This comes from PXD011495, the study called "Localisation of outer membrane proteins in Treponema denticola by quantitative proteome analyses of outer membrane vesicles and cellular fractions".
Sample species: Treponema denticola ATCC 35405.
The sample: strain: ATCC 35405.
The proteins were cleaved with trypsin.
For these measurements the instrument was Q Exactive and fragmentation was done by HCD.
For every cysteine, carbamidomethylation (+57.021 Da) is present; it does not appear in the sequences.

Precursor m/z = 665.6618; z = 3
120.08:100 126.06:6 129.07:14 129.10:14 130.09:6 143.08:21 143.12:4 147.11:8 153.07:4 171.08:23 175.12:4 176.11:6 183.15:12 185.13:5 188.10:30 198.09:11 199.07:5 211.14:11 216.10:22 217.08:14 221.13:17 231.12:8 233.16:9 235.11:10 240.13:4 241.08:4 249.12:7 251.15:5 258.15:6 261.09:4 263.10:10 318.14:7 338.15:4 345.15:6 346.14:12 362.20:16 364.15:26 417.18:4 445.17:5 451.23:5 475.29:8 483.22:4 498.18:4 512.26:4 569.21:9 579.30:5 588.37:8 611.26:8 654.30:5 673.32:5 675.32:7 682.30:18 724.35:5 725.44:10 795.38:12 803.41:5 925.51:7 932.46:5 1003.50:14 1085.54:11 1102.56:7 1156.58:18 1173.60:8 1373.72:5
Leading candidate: NTFTDFIACAEHLISQK
How sure: very high, 99%
Modifications: only the fixed ones; Formula: C88H135N23O28S; Mass error: +3.4 ppm; Intensity explained: 59%; Bonds covered: 8 of 16; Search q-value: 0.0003; Species: Treponema denticola; Observed mass: 1993.964 Da; Order not fixed by the main ion series: N1-T2, F3-I7, A10-H12, S15-Q16
What each peak is:
m/z 120.08: F immonium
m/z 129.10: y1-H2O
m/z 130.09: y1-NH3
m/z 147.11: y1
m/z 185.13: internal IA
m/z 188.10: a2
m/z 198.09: b2-H2O
m/z 199.07: b2-NH3
m/z 216.10: b2
m/z 217.08: internal TD
m/z 221.13: internal TF-CO
m/z 231.12: internal TF-H2O
m/z 235.11: internal DF-CO
m/z 249.12: internal TF
m/z 251.15: internal HL
m/z 258.15: y2-NH3
m/z 263.10: internal DF
m/z 338.15: internal AEH
m/z 345.15: b3-H2O
m/z 346.14: b3-NH3
m/z 362.20: y3
m/z 364.15: internal FTD
m/z 475.29: y4
m/z 498.18: internal CAEH
m/z 588.37: y5
m/z 925.51: y8
m/z 932.46: y16-NH3²⁺
m/z 1085.54: y9
m/z 1156.58: y10
Probable co-eluting peptide: EEGFPLIAAVMESIAVAEKYHAER/4 at m/z 665.84, with y1 175.12, y4 512.26, b6 673.32, y5 675.32, y6 803.41, y8 1003.50, y9 1102.56, y10 1173.60, y12 1373.72